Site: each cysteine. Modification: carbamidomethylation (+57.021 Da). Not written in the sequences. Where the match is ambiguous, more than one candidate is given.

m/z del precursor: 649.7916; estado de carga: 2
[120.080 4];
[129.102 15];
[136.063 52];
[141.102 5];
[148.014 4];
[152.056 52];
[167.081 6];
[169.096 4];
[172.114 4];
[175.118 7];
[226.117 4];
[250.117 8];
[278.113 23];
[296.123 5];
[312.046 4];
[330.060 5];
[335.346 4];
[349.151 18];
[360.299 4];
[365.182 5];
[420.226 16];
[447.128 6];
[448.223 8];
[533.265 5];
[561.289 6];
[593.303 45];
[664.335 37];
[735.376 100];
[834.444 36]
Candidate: ES[Phospho]PAVAAPAYSR 99%
Chemical formula: C53H84N15O21P
Calculated mass: 1297.5704 Da
Cleavages seen: 5 of 11
Protein match: Heat shock protein beta-1 (HSPB1, P04792)
Annotated peaks:
[120.080 4] [?];
[129.102 15] [?];
[136.063 52] [?];
[141.102 5] [PA-CO internal];
[148.014 4] [?];
[152.056 52] [?];
[167.081 6] [?];
[169.096 4] [PA internal];
[172.114 4] [?];
[175.118 7] [y1+];
[226.117 4] [?];
[250.117 8] [?];
[278.113 23] [?];
[296.123 5] [b3-H3PO4+];
[312.046 4] [?];
[330.060 5] [?];
[335.346 4] [?];
[349.151 18] [?];
[360.299 4] [?];
[365.182 5] [?];
[420.226 16] [?];
[447.128 6] [b4-H2O+];
[448.223 8] [?];
[533.265 5] [?];
[561.289 6] [?];
[593.303 45] [y5+];
[664.335 37] [y6+];
[735.376 100] [y7+];
[834.444 36] [y8+]

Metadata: The analysed material came from Homo sapiens. Digested with trypsin. Spectra were acquired on Q Exactive Plus.